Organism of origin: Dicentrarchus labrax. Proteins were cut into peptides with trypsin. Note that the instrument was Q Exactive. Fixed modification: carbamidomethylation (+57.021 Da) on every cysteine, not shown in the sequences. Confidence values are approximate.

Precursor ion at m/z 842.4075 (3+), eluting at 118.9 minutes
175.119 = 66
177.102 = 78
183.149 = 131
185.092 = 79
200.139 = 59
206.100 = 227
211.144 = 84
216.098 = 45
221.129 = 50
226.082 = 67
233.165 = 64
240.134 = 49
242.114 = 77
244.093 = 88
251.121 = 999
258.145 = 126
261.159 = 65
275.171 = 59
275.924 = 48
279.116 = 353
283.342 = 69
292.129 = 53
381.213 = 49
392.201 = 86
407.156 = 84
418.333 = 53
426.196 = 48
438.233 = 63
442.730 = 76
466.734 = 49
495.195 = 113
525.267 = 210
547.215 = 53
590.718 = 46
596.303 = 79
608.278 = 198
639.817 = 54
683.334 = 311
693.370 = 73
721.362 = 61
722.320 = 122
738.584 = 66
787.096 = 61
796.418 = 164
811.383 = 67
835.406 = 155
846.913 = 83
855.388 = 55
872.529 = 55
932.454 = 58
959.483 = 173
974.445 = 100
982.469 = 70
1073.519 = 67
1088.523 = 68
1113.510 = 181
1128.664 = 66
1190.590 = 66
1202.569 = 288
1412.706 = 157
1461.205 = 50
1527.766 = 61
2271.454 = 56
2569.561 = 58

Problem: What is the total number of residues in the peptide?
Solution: 22 residues long.

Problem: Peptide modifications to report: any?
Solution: No.

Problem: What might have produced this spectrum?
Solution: {"MFLGDNAHLNPINEYLSASYQK": "99%"}

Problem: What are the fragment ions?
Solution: 251.121 (a2), 279.116 (b2), 683.334 (y6), 1202.569 (y10), 525.267 (y4), 1113.510 (b10), 959.483 (y8), 796.418 (y7), 1412.706 (y12), 183.149 (int PI-CO), 258.145 (y2-NH3), 244.093 (int NE), 392.201 (b3), 407.156 (int NEY), 211.144 (int PI), 596.303 (y5), 1088.523 (y9), 226.082 (int NE-H2O), 261.159 (int FL), 233.165 (int FL-CO), 438.233 (y3), 275.171 (y2), 292.129 (int YQ), 216.098 (int NE-CO)

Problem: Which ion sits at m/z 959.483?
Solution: You are looking at y8 at m/z 959.483, which corresponds to the last 8 residues (YLSASYQK), charge 1+.

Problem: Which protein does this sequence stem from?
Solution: IQ motif containing GTPase activating protein 1 (iqgap1, A0A8C4HVJ3), residues 1239 to 1260.

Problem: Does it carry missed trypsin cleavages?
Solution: No missed sites.